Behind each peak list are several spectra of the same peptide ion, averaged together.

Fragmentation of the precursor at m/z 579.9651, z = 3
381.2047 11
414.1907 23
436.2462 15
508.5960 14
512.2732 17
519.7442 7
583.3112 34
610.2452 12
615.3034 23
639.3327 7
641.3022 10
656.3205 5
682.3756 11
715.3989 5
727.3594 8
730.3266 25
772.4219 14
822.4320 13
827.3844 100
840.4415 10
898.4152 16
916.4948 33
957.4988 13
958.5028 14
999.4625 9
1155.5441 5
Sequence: AIGAAQAVGTAPDAYYAK, 99%
Mods: none
Elemental formula: C78H120N20O25
Calculated monoisotopic mass: 1736.8733 Da
Share of listed intensity explained: 70%
Backbone bonds with an ion: 9 of 17
Order not fixed by the main ion series: A1-Q6, A14-Y15, Y16-K18
Labelled peaks: [(381.2047, "y3"), (615.3034, "y5"), (730.3266, "y6"), (827.3844, "y7"), (414.1907, "y7++"), (898.4152, "y8"), (999.4625, "y9"), (1155.5441, "y11"), (512.2732, "b6"), (583.3112, "b7"), (682.3756, "b8"), (840.4415, "b10"), (519.7442, "y10-H2O++"), (822.4320, "b10-H2O"), (610.2452, "int. PDAYY")]

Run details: The sample derives from Zea mays. Fragmentation type: CID.